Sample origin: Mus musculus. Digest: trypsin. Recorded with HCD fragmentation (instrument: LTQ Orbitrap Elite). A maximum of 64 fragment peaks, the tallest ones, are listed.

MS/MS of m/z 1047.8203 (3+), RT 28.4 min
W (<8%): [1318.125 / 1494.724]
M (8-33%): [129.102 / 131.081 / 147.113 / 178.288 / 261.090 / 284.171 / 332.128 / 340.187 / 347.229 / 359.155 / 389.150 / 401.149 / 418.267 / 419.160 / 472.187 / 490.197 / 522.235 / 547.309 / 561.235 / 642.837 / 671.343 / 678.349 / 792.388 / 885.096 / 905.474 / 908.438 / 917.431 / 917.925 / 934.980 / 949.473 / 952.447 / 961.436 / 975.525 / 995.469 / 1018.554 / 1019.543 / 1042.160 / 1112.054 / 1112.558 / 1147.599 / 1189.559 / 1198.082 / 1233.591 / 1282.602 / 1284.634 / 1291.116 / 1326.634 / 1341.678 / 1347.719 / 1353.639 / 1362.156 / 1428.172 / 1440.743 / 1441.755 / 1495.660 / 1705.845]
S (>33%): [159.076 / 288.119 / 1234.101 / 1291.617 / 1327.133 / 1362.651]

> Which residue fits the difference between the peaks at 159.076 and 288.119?
The spacing comes out at 129.043. That corresponds to glutamate (E), residue mass 129.043.

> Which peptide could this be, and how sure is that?
SAEMAADAGDNFKETYVGHELLNMEASLK [secure, 99%]

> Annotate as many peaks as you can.
y1+ 147.113 | y3+ 347.229 | y4+ 418.267 | y5+ 547.309 | y6+ 678.349 | y7+ 792.388 | y8+ 905.474 | y9+ 1018.554 | y10+ 1147.599 | y11++ 642.837 | y12+ 1341.678 | y12++ 671.343 | y13+ 1440.743 | y19++ 1112.054 | y21++ 1198.082 | y22++ 1233.591 | y23++ 1291.116 | y24++ 1326.634 | y25++ 1362.156 | b2+ 159.076 | b3+ 288.119 | b4+ 419.160 | b5+ 490.197 | b6+ 561.235 | y1-H2O+ 129.102 | y16-H2O++ 908.438 | y21-NH3++ 1189.559 | y23-NH3++ 1282.602 | y24-NH3++ 1318.125 | y25-NH3++ 1353.639 | b4-H2O+ 401.149 | b5-H2O+ 472.187 | a2+ 131.081 | p-NH3+++ 1042.160 | internal-EM 261.090 | internal-AEM 332.128 | internal-MAAD 389.150 | y19++ M+1 1112.558 | y22++ M+1 1234.101 | y23++ M+1 1291.617 | y24++ M+1 1327.133 | y25++ M+1 1362.651 | y13+ M+1 1441.755

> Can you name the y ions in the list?
y1, y3, y4, y5, y6, y7, y8, y9, y10, y11, y12, y13, y19, y21, y22, y23, y24 and y25.

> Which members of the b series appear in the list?
b2, b3, b4, b5 and b6.

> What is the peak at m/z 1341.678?
You are looking at y12+ at m/z 1341.678, which corresponds to the last 12 residues (GHELLNMEASLK), charge 1+.